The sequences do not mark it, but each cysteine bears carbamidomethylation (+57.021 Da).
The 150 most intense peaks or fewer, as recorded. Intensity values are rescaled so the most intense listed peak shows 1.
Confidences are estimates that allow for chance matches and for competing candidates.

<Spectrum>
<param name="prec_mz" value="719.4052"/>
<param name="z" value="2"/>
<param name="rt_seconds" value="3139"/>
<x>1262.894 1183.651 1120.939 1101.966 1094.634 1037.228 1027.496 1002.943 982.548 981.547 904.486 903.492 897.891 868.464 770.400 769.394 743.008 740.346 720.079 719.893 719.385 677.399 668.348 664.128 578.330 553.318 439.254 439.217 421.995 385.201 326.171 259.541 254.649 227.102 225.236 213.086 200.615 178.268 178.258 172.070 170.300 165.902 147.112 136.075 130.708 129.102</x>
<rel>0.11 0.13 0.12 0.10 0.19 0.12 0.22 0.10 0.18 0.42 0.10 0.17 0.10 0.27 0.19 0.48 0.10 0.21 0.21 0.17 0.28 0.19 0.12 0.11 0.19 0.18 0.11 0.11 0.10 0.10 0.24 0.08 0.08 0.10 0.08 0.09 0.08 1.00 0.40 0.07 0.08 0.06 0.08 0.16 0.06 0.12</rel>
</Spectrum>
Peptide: ETLILVTN(deam)GLHAR, 0.99
Calculated monoisotopic mass: 1436.7987 Da
Bonds covered: 6 of 12
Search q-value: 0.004
Protein match: Hyaluronan and proteoglycan link protein 2 (HAPLN2, A0A096MRW4)
Observed mass: 1436.796 Da
Order taken from the database: E1-L3, G9-R13
Fragment assignments: 213.086 is b2-H2O, 326.171 is b3-H2O, 385.201 is y7^2, 439.254 is b4-H2O, 553.318 is y5, 668.348 is y6, 769.394 is y7, 770.400 is y7 M+1, 868.464 is y8, 981.547 is y9, 982.548 is y9 M+1, 1094.634 is y10

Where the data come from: Recorded for this sample: organism: Papio (baboon). Peptides were generated by digestion with trypsin. Recorded with HCD fragmentation (instrument: Orbitrap Fusion Lumos).